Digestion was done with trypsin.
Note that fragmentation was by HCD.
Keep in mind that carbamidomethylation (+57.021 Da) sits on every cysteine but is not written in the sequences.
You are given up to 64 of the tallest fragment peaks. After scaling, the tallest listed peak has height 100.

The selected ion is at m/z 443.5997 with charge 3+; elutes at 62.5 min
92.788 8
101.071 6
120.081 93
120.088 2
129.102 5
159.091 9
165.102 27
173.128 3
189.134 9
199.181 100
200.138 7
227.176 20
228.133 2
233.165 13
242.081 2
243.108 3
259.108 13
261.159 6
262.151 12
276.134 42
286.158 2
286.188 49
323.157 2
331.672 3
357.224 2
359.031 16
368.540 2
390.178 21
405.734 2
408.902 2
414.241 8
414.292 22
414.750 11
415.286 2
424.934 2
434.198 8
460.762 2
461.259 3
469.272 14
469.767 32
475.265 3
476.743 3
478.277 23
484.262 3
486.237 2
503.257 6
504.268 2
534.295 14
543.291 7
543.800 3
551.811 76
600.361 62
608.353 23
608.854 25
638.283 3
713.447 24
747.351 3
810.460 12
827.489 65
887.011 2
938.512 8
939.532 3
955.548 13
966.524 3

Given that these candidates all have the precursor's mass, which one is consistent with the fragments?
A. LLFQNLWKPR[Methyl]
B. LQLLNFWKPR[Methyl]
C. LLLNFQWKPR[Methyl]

A, peptide LLFQNLWKPR[Methyl]. Matches among the b and y ions: 11 for A, 4 for B and 6 for C.

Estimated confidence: 0.99
Peaks accounted for: 199.18 is a2, 120.08 is imm F, 551.81 is y8++, 827.49 is y6, 600.36 is y4, 286.19 is y2, 276.13 is int(FQ), 469.77 is y7-NH3++, 608.85 is y9++ 13C, 713.45 is y5, 478.28 is y7++, 608.35 is y9++, 390.18 is int(FQN), 227.18 is b2, 233.17 is int(LF-CO), 955.55 is y7, 810.46 is y6-NH3, 159.09 is imm W, 189.13 is y1, 938.51 is y7-NH3, 200.14 is int(NL-CO), 101.07 is imm Q, 261.16 is int(LF), 243.11 is int(QN), 228.13 is int(NL), 357.22 is y5++, 405.73 is y6-NH3++